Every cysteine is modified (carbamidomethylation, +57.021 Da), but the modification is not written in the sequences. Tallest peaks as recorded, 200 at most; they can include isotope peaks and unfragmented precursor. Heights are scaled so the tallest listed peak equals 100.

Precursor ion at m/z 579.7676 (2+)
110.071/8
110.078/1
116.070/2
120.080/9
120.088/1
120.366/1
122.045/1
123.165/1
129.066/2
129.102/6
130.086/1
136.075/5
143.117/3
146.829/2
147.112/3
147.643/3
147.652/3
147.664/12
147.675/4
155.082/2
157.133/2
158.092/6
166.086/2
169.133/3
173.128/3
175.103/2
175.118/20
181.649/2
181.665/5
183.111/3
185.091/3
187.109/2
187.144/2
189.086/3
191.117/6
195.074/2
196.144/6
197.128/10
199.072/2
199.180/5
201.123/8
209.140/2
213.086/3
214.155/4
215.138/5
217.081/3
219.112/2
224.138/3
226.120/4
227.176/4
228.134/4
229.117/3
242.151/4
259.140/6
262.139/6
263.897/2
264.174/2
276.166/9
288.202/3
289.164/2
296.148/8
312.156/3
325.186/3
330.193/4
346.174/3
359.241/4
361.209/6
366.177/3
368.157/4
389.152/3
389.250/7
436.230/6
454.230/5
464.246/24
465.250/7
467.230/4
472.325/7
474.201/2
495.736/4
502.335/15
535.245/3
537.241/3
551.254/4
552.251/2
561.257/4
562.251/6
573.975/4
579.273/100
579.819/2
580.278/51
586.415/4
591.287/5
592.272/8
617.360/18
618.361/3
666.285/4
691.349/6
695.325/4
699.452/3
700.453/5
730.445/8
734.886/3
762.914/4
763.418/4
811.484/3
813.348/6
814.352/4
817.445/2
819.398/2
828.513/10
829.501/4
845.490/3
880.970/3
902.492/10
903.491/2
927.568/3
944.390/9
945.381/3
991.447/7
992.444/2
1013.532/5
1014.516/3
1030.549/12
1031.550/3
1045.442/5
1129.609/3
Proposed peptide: LTMFDDFGGR
Chance of being right: 99%
Chemical formula: C51H75N13O16S
Mass error: +2.7 ppm
Bond coverage: 8 of 9
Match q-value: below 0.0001
From protein: ATP-dependent zinc metalloprotease FtsH (ftsH, P9WQN3)
Protein's organism: Mycobacterium tuberculosis
Residues whose order the peaks leave open: none
Marked peaks: 175.118: y1; 289.164: y3; 436.230: y4; 551.254: y5; 666.285: y6; 813.348: y7; 944.390: y8; 1045.442: y9; 215.138: b2; 346.174: b3; 158.092: y1-NH3; 197.128: b2-H2O; 187.144: a2; 120.080: F immonium; 814.352: y7 isotope
Probably mixed in: QLTEHVQGDIDLITR, 3+, precursor 579.98. Ions: 242.151: b2; 276.166: y2; 389.250: y3; 502.335: y4; 617.360: y5; 730.445: y6; 902.492: y8; 1030.549: y9

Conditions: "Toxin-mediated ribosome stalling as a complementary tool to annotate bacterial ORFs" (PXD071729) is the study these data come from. The sample originates from Mycobacterium tuberculosis H37Rv. The enzyme used for digestion was trypsin. Which instrument? Orbitrap Eclipse.